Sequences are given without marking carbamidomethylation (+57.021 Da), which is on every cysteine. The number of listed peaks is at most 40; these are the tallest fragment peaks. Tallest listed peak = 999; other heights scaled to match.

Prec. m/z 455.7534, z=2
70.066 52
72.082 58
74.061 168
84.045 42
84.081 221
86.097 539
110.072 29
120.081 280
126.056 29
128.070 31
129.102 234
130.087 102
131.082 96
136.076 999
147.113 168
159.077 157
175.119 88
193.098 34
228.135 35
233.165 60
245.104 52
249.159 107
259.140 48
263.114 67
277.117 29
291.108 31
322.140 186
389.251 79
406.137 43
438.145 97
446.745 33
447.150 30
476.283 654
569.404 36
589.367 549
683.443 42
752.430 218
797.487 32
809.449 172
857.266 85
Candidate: TGYLSLTR
Conf.: 99%
Next best: -
Mods: none
Calculated mass: 909.4920 Da
Error: +0.3 ppm
Bonds covered: 6 of 7
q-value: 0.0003
Observed mass: 909.492 Da
Residues whose order the peaks leave open: L6-T7
Peak annotations: 74.061 (a(1)) | 86.097 (immonium L/I) | 131.082 (a(2)) | 136.076 (immonium Y) | 159.077 (b(2)) | 175.119 (y(1)) | 259.140 (y(2)-NH3) | 322.140 (b(3)) | 389.251 (y(3)) | 446.745 (parent-H2O++) | 476.283 (y(4)) | 589.367 (y(5)) | 752.430 (y(6)) | 809.449 (y(7))

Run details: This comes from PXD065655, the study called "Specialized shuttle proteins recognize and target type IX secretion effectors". Sample organism: Flavobacterium johnsoniae. Digested with trypsin. The mass spectrometer used for acquisition was Q Exactive Plus. Peaks come from MaxQuant's processed lists, in which most multiply charged fragments are given as 1+.